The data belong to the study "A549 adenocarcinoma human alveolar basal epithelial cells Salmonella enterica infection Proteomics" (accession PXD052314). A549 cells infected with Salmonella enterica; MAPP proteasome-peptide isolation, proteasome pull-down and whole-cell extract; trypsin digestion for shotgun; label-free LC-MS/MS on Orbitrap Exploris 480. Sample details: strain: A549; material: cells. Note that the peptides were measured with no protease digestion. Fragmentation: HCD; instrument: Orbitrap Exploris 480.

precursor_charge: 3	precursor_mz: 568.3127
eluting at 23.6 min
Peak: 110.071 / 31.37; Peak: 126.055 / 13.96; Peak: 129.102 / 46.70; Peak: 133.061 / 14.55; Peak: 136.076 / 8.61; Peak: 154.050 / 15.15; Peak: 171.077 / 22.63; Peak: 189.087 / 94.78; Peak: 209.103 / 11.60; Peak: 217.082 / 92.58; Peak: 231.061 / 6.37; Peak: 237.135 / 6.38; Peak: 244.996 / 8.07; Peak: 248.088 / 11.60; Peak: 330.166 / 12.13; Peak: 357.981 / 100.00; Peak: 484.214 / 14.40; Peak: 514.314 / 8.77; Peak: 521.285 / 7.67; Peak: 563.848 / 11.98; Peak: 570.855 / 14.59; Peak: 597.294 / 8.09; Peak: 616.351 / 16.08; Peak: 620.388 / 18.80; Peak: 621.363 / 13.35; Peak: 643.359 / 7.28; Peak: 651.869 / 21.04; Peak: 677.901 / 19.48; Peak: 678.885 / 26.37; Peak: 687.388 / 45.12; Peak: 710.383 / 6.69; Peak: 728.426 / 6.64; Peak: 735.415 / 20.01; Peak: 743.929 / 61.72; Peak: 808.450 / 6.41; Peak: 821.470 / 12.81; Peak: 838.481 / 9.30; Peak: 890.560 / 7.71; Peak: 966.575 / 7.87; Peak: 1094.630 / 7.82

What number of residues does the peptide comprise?
15 residues in total.

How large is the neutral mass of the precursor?
1701.916 Da, obtained as 3 × (m/z − 1.00728).

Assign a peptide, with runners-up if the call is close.
SELAAHQKKILHVDN (99%)

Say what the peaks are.
y1 at 133.061; y2 at 248.088; y4 at 484.214; y5 at 597.294; y6 at 710.383; y7 at 838.481; y8 at 966.575; y9 at 1094.630; y10²⁺ at 616.351; y11²⁺ at 651.869; y12²⁺ at 687.388; y13²⁺ at 743.929; y14²⁺ at 808.450; b2 at 217.082; b3 at 330.166; b12²⁺ at 678.885; b13²⁺ at 728.426; y2-NH3 at 231.061; y11-NH3²⁺ at 643.359; y13-NH3²⁺ at 735.415; a2 at 189.087; int(AH) at 209.103; int(HV) at 237.135; immonium H at 110.071

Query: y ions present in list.
y1, y2, y4, y5, y6, y7, y8, y9, y10, y11, y12, y13 and y14.

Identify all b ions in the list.
b2, b3, b12 and b13.

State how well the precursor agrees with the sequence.
Against the calculated m/z of 568.3127, the error is 0.0 ppm.

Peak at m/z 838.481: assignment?
m/z 838.481, ion y7, the last 7 residues (KILHVDN), charge 1+.